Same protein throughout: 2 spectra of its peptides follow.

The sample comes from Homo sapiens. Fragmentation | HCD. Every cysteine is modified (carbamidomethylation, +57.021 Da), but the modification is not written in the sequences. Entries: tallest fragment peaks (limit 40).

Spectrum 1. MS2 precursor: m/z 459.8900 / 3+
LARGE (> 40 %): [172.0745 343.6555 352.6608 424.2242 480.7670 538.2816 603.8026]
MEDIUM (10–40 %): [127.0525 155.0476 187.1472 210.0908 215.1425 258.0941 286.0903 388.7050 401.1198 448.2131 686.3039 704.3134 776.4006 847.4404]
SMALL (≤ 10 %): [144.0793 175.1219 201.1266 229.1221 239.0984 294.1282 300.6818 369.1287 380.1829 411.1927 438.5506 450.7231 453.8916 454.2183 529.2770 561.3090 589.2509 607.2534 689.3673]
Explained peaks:
a2+ 144.0793
b2-NH3+ 155.0476
b2+ 172.0745
y1+ 175.1219
internal DL-CO 201.1266
internal DL 229.1221
b3-NH3+ 286.0903
y6++ 388.7050
b4-NH3+ 401.1198
y7++ 424.2242
precursor-H2O+++ 453.8916
precursor-NH3+++ 454.2183
y8++ 480.7670
y9-H2O++ 529.2770
y9++ 538.2816
y4+ 561.3090
y10++ 603.8026
y5+ 689.3673
y6+ 776.4006
y7+ 847.4404
Candidates:
* GNMDLASQEKER [0.99]

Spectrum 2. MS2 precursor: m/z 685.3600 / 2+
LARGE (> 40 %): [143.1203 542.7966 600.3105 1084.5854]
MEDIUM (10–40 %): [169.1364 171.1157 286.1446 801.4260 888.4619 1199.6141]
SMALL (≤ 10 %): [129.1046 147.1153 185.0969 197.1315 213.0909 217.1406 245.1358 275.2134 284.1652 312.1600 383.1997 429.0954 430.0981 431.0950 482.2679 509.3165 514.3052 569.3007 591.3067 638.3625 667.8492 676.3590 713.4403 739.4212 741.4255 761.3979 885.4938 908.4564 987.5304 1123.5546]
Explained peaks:
y1-H2O+ 129.1046
a2+ 143.1203
y1+ 147.1153
internal PV-CO 169.1364
b2+ 171.1157
internal DP-CO 185.0969
internal PV 197.1315
internal DP 213.0909
y2+ 275.2134
internal PVS 284.1652
b3+ 286.1446
internal DPV 312.1600
b4+ 383.1997
b5+ 482.2679
y4+ 509.3165
y9++ 542.7966
b6+ 569.3007
y10-H2O++ 591.3067
y10++ 600.3105
y5+ 638.3625
precursor-H2O++ 676.3590
y6+ 801.4260
y7+ 888.4619
y8+ 987.5304
y9+ 1084.5854
y10+ 1199.6141
Candidates:
* GIDPVSYESFKK [0.99]

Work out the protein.
Oxysterol-binding protein-related protein 2 (OSBPL2, Q9H1P3).

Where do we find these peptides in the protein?
GIDPVSYESFKK (308-319), GNMDLASQEKER (414-425).

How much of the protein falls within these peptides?
5% of the sequence (24 out of 480 residues).